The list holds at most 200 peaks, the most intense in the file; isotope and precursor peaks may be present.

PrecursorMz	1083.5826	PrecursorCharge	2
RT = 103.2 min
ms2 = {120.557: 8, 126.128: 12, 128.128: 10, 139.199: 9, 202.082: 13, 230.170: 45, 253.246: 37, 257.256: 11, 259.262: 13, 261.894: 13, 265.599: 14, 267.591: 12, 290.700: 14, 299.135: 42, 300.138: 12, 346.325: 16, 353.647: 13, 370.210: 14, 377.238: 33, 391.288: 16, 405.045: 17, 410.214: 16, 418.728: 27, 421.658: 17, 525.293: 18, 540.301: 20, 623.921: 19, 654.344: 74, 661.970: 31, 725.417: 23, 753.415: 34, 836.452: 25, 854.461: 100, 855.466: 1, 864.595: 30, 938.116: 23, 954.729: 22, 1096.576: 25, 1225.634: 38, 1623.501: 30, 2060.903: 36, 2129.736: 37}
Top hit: [TMT6plex]-FYNVTIEELPSNVADLL - 90%
Modifications: a TMT 6/10/11-plex tag on the N-terminus | Chemical formula: C97[13C]4H157N20[15N]O31 | Calculated mass: 2165.1459 Da | Matched intensity: 46% | Bonds covered: 6 of 16 | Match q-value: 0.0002 | Source protein: RNA helicase (KIW84_045836, A0A9D4XJK3) | Position in protein: 466-482 | Protein's organism: Pisum sativum | Measured neutral mass: 2165.151 Da
Identified fragments:
377.238,b1
540.301,b2
654.344,b3
753.415,b4
854.461,b5
1225.634,b8
836.452,b5-H2O
725.417,a4
299.135,int. PSN
230.170,whole tag
126.128,reporter ion
128.128,reporter ion
300.138,int. PSN iso1
855.466,b5 iso1

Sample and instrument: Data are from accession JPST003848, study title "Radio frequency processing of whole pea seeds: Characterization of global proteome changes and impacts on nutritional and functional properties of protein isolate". The sample comes from Lathyrus oleraceus subsp. oleraceus. The proteins underwent trypsin digestion. The mass spectrometer used for acquisition was Q Exactive.